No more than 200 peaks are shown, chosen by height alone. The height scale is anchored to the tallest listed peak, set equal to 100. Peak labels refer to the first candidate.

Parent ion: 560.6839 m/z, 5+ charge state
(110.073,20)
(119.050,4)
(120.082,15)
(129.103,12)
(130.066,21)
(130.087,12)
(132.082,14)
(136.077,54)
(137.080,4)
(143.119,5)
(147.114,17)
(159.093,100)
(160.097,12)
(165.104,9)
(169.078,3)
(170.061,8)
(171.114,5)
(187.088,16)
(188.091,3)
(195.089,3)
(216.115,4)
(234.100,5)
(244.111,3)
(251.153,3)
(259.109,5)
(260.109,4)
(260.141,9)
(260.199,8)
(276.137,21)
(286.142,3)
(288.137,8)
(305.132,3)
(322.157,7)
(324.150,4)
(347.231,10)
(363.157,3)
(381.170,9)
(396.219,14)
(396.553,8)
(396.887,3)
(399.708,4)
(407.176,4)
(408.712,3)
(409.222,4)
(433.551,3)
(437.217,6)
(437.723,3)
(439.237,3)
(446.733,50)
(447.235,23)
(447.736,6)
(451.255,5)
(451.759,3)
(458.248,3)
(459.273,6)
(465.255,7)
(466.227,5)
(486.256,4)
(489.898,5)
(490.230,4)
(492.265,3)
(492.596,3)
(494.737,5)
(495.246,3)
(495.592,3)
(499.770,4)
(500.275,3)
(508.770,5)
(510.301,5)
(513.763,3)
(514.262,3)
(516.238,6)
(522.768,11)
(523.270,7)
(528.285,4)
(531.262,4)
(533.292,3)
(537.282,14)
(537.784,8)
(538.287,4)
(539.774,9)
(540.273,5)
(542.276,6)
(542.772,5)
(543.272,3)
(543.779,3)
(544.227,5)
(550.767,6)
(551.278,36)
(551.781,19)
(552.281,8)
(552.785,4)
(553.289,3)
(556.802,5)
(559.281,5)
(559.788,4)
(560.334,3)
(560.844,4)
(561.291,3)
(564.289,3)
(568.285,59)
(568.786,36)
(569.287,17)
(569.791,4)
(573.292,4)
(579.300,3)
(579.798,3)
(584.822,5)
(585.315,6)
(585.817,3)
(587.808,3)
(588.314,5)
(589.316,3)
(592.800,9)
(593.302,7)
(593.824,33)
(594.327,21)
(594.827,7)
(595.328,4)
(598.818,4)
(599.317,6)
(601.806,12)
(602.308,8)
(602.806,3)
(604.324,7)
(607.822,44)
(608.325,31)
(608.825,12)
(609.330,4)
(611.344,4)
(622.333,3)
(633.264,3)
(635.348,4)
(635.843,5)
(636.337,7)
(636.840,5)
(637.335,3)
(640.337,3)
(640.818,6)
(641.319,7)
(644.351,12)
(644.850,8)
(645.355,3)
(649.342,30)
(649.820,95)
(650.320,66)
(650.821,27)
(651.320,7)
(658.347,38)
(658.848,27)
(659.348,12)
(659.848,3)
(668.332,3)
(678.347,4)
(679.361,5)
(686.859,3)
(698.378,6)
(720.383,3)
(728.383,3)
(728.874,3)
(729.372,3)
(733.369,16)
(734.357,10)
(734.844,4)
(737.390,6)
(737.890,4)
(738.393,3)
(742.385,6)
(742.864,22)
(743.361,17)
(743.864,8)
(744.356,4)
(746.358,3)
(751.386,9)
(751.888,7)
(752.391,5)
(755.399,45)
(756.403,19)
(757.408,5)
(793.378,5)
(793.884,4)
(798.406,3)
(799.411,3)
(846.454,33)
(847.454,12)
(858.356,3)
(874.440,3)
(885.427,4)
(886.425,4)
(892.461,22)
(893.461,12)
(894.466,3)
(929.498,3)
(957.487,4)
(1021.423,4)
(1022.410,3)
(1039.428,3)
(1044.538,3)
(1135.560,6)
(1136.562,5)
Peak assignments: 110.07 -> immonium H, 129.10 -> y1-H2O, 130.09 -> y1-NH3, 136.08 -> immonium Y, 137.08 -> immonium Y 13C, 143.12 -> a2, 147.11 -> y1, 159.09 -> immonium W, 160.10 -> immonium W 13C, 171.11 -> b2, 195.09 -> internal-HG, 216.12 -> internal-GW-CO, 244.11 -> internal-GW, 251.15 -> internal-HL, 260.14 -> internal-TW-CO, 260.20 -> y2, 276.14 -> b5++, 286.14 -> internal-LDG, 288.14 -> internal-TW, 324.15 -> internal-WH, 347.23 -> y3, 381.17 -> internal-GWH, 399.71 -> b7-H2O++, 407.18 -> internal-WYG, 408.71 -> b7++, 409.22 -> a4, 433.55 -> y11+++, 437.22 -> b4, 439.24 -> b12+++, 446.73 -> y8++, 447.24 -> y8++ 13C, 447.74 -> y8++ 13C2, 465.26 -> b8++, 510.30 -> y4, 513.76 -> b9-H2O++, 514.26 -> b9-H2O++ 13C, 522.77 -> b9++, 523.27 -> b9++ 13C, 531.26 -> y9-NH3++, 539.77 -> y9++, 540.27 -> y9++ 13C, 542.28 -> b10-H2O++, 551.28 -> b10++, 551.78 -> b10++ 13C, 552.28 -> b10++ 13C2, 552.79 -> b10++ 13C3, 564.29 -> internal-ITWY, 568.29 -> y10++, 568.79 -> y10++ 13C, 569.29 -> y10++ 13C2, 569.79 -> y10++ 13C3, 598.82 -> b11-H2O++, 599.32 -> b11-H2O++ 13C, 607.82 -> b11++, 608.33 -> b11++ 13C, 608.83 -> b11++ 13C2, 609.33 -> b11++ 13C3, 611.34 -> y5, 649.34 -> b12-H2O++, 649.82 -> y11++, 650.32 -> y11++ 13C, 650.82 -> y11++ 13C2, 651.32 -> y11++ 13C3, 658.35 -> b12++, 658.85 -> b12++ 13C, 659.35 -> b12++ 13C2, 659.85 -> b12++ 13C3, 679.36 -> b6, 698.38 -> y6, 737.39 -> y7-H2O, 738.39 -> y7-H2O 13C, 742.39 -> b13-H2O++, 742.86 -> y12++, 743.36 -> y12++ 13C, 743.86 -> y12++ 13C2, 751.39 -> b13++, 751.89 -> b13++ 13C, 752.39 -> b13++ 13C2, 755.40 -> y7, 756.40 -> y7 13C, 757.41 -> y7 13C2, 793.38 -> y13++, 793.88 -> y13++ 13C, 798.41 -> b7-H2O, 799.41 -> b7-H2O 13C, 892.46 -> y8, 893.46 -> y8 13C, 894.47 -> y8 13C2, 929.50 -> b8, 1044.54 -> b9, 1135.56 -> y10, 1136.56 -> y10 13C
Putative peptide: LGEHNKHLDGITWYGWHGSTYSLK 99%
Mass error: +9.5 ppm; Species: Homo sapiens; Observed mass: 2798.383 Da; Residues the ladder does not order: L1-G2, E3-H4

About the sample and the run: Origin (species): Homo sapiens. Protease for the digest: trypsin. These are HCD spectra.